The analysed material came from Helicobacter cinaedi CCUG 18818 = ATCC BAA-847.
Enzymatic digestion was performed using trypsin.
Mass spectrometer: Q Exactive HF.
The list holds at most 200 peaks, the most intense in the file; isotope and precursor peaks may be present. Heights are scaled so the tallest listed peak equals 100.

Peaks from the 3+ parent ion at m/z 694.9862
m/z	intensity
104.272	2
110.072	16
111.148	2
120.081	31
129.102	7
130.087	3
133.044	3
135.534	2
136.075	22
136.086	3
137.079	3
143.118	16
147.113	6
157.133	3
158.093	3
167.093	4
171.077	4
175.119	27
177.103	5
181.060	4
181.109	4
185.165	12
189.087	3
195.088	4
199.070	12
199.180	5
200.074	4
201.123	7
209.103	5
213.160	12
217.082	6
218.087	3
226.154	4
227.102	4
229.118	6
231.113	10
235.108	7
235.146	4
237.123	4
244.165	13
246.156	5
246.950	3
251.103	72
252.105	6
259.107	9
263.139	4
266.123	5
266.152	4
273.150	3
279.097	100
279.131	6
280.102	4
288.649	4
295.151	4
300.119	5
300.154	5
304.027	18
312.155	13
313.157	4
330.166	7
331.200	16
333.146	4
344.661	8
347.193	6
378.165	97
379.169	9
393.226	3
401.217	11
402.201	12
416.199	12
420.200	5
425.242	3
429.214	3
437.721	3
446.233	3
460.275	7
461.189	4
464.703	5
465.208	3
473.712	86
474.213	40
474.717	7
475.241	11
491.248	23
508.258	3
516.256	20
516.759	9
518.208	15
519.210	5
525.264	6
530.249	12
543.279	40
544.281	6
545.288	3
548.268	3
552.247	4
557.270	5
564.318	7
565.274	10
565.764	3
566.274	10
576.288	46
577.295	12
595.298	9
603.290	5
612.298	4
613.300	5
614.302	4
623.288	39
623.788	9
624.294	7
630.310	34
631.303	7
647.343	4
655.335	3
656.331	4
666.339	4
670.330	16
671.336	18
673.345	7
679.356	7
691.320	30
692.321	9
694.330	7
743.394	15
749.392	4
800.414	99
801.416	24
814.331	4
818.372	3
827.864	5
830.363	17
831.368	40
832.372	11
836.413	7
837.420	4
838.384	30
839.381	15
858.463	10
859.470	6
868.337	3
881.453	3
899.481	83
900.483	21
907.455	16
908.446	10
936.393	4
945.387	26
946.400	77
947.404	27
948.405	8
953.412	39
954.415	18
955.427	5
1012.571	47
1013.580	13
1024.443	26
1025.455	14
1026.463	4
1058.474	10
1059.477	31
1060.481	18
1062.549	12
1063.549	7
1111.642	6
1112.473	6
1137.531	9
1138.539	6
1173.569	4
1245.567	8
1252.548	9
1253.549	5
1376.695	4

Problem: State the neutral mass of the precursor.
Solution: 2081.937 Da, i.e. (m/z − 1.00728) × 3.

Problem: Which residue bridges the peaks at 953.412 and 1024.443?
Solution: The peaks are 71.031 apart, matching alanine (A) with residue mass 71.037.

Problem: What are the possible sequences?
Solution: [Gln->pyro-Glu]-QFGLGHAHDLADFDTYHR
Probability: 99%

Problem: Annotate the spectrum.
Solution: 110.072 -> imm(H), 120.081 -> imm(F), 136.075 -> imm(Y), 137.079 -> imm(Y) iso1, 158.093 -> y(1)-NH3, 175.119 -> y(1), 231.113 -> a(2), 259.107 -> b(2), 266.123 -> internal-GHA, 288.649 -> y(4)²⁺, 295.151 -> y(2)-NH3, 300.154 -> internal-DLA, 312.155 -> b(6)²⁺, 401.217 -> a(4), 416.199 -> b(8)²⁺, 429.214 -> b(4), 461.189 -> internal-HAHD, 464.703 -> b(9)-H2O²⁺, 465.208 -> b(9)-H2O²⁺ iso1, 473.712 -> b(9)²⁺, 474.213 -> b(9)²⁺ iso1, 474.717 -> b(9)²⁺ iso2, 475.241 -> y(3), 530.249 -> b(10)²⁺, 557.270 -> b(11)-NH3²⁺, 565.764 -> b(11)²⁺, 576.288 -> y(4), 577.295 -> y(4) iso1, 595.298 -> a(6), 623.288 -> b(6), 624.294 -> b(6) iso1, 691.320 -> y(5), 692.321 -> y(5) iso1, 827.864 -> y(14)²⁺, 838.384 -> y(6), 839.381 -> y(6) iso1, 936.393 -> y(7)-NH3, 946.400 -> b(9), 947.404 -> b(9) iso1, 948.405 -> b(9) iso2, 953.412 -> y(7), 954.415 -> y(7) iso1, 955.427 -> y(7) iso2, 1024.443 -> y(8), 1025.455 -> y(8) iso1, 1026.463 -> y(8) iso2, 1137.531 -> y(9), 1138.539 -> y(9) iso1, 1245.567 -> b(12), 1252.548 -> y(10), 1253.549 -> y(10) iso1
Likely interfering peptide: DYVIVGISPDSPK [z=2] - 147.113 -> y(1), 244.165 -> y(2), 279.097 -> b(2), 378.165 -> b(3), 491.248 -> b(4), 543.279 -> y(5), 630.310 -> y(6), 647.343 -> b(6), 743.394 -> y(7), 800.414 -> y(8), 899.481 -> y(9), 1012.571 -> y(10)